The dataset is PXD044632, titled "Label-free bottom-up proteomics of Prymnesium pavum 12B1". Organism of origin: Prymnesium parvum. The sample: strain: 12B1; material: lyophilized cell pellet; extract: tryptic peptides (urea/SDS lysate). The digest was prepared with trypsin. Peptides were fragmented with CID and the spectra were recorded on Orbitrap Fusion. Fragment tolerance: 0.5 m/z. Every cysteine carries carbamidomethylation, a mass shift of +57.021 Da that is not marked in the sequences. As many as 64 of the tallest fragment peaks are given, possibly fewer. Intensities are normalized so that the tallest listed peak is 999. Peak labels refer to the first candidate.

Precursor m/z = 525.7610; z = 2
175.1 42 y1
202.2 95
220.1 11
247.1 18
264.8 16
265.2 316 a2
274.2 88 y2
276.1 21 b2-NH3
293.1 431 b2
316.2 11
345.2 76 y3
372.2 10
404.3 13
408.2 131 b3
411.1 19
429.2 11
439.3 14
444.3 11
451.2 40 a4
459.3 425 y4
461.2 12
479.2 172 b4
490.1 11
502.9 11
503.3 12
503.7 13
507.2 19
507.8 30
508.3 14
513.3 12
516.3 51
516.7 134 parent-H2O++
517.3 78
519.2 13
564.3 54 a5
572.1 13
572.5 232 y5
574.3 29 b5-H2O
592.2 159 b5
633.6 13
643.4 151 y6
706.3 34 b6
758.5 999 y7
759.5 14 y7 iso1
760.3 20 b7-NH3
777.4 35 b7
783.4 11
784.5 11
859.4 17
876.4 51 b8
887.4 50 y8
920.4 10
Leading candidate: YEDAINAVR (prob. 99%)
Monoisotopic mass: 1049.5142 Da | Error: -6.4 ppm | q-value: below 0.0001 | Protein: Uncharacterized protein (AB1Y20_020027, A0AB34JTE3) | Residues: 429-437 | Protein's organism: Prymnesium parvum | Residues the ladder does not order: none